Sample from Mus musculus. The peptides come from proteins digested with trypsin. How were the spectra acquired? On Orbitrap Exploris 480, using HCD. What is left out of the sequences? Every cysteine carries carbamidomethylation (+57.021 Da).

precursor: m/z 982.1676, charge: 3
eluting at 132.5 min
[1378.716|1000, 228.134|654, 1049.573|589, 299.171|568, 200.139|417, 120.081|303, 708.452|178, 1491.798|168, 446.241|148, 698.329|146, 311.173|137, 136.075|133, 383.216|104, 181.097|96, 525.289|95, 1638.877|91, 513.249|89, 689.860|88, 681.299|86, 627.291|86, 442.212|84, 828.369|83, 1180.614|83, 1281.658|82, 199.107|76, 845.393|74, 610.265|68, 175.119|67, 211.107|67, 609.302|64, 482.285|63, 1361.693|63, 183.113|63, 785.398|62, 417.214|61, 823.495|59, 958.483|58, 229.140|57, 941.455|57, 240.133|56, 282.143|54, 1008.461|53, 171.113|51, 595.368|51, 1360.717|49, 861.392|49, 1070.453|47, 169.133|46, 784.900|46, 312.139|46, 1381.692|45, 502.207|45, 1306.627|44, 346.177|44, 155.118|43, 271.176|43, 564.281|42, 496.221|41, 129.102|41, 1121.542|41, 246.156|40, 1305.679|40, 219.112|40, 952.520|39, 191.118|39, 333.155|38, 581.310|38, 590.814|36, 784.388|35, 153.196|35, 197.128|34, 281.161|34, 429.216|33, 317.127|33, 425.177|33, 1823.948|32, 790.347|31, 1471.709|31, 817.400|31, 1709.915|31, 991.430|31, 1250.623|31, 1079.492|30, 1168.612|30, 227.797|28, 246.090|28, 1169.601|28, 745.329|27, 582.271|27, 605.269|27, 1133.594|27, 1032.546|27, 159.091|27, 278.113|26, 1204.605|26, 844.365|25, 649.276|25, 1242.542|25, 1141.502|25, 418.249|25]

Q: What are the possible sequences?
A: NLAFYPVNMANAFLPTMPEDLLVHAR
Estimated probability: 0.99
Also possible: none in contention

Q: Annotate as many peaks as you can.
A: 1378.72 -> y12, 228.13 -> b2, 1049.57 -> y9, 299.17 -> b3, 200.14 -> a2, 120.08 -> Imm-F, 708.45 -> y6, 1491.80 -> y13, 446.24 -> b4, 311.17 -> internal-PVN, 136.08 -> Imm-Y, 383.22 -> y3, 181.10 -> internal-PT-H2O, 525.29 -> y9 2+, 1638.88 -> y14, 513.25 -> internal-PVNMA, 689.86 -> y12 2+, 627.29 -> internal-PVNMAN, 442.21 -> internal-PVNM, 1180.61 -> y10, 1281.66 -> y11, 199.11 -> internal-PT, 175.12 -> y1, 211.11 -> b2-NH3, 609.30 -> b5, 482.29 -> y4, 1361.69 -> y12-NH3, 282.14 -> b3-NH3, 171.11 -> internal-PT-CO, 595.37 -> y5, 1360.72 -> y12-H2O, 169.13 -> internal-PV-CO, 1306.63 -> b12, 271.18 -> a3, 1121.54 -> b10, 246.16 -> y2, 219.11 -> internal-AF, 952.52 -> y8, 191.12 -> internal-AF-CO, 333.16 -> internal-NAF, 581.31 -> a5, 590.81 -> y10 2+, 197.13 -> internal-PV, 281.16 -> b3-H2O, 429.22 -> b4-NH3, 317.13 -> internal-NMA, 1823.95 -> y16, 1709.92 -> y15, 1168.61 -> y21 2+, 246.09 -> internal-NM, 1032.55 -> y9-NH3

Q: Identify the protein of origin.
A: E3 ubiquitin-protein ligase RNF213 (Rnf213, E9Q555), residues 4413 to 4438.

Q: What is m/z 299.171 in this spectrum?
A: The ion observed at m/z 299.171 is b3. It represents the first 3 residues (NLA), charge 1+.